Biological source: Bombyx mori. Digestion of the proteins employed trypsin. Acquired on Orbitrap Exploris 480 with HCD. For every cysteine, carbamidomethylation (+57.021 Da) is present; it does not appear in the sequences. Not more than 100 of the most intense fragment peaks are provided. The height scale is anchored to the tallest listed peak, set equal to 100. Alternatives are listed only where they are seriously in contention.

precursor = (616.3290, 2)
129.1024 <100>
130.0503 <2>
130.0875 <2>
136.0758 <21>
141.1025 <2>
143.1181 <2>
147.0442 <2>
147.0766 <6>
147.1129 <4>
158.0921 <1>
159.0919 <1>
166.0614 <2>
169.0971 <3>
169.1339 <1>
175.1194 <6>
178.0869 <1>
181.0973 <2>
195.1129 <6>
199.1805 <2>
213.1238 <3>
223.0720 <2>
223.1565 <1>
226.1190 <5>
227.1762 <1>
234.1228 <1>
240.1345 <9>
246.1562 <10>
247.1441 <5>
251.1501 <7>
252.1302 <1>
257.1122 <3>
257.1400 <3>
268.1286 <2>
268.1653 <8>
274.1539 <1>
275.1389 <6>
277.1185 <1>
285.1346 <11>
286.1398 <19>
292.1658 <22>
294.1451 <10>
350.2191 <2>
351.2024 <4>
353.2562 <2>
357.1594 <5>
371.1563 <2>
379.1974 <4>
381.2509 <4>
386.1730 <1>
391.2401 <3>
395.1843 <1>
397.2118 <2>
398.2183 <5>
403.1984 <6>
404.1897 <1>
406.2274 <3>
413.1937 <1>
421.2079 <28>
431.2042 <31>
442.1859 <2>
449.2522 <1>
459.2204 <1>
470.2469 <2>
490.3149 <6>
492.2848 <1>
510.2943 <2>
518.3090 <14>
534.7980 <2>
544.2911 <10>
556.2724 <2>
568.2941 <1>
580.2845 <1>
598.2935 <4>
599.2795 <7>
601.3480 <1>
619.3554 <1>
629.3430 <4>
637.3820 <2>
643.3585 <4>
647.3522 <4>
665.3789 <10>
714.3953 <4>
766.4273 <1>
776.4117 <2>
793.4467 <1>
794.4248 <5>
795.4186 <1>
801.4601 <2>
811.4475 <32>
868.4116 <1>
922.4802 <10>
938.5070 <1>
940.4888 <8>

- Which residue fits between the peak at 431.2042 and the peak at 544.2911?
  gap=113.0869; residue=leucine or isoleucine (L/I); residue mass=113.0841

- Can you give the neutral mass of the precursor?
  The value is 1230.643 Da, the product of (m/z − 1.00728) and 2.

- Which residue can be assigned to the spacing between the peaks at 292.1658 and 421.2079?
  Gap 129.0421: glutamate (E), residue mass 129.0426.

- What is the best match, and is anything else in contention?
  YKEPAVIHFQ
Confidence: 99%
Lower-ranked matches: none

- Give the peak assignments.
  130.0503 y1-NH3; 136.0758 immonium Y; 147.0766 y1; 268.1653 PAV internal; 274.1539 b2-H2O; 275.1389 b2-NH3; 277.1185 y2-NH3; 292.1658 b2; 294.1451 y2; 350.2191 VIH internal; 381.2509 PAVI internal; 397.2118 EPAV internal; 398.2183 IHF internal; 403.1984 b3-H2O; 406.2274 y7++; 413.1937 y3-H2O; 421.2079 b3; 431.2042 y3; 518.3090 PAVIH internal; 534.7980 y9++; 544.2911 y4; 643.3585 y5; 665.3789 PAVIHF internal; 714.3953 y6; 794.4248 y7-NH3; 811.4475 y7; 922.4802 y8-H2O; 938.5070 b8; 940.4888 y8

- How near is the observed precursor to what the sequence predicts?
  Expected m/z 616.3271; deviation +3.0 ppm.

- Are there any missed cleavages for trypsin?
  Missed cleavages: 1; C-terminal to K2.

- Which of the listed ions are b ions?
  b2, b3 and b8.

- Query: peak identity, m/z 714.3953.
  That's y6 at m/z 714.3953, in other words the last 6 residues (AVIHFQ), charge 1+.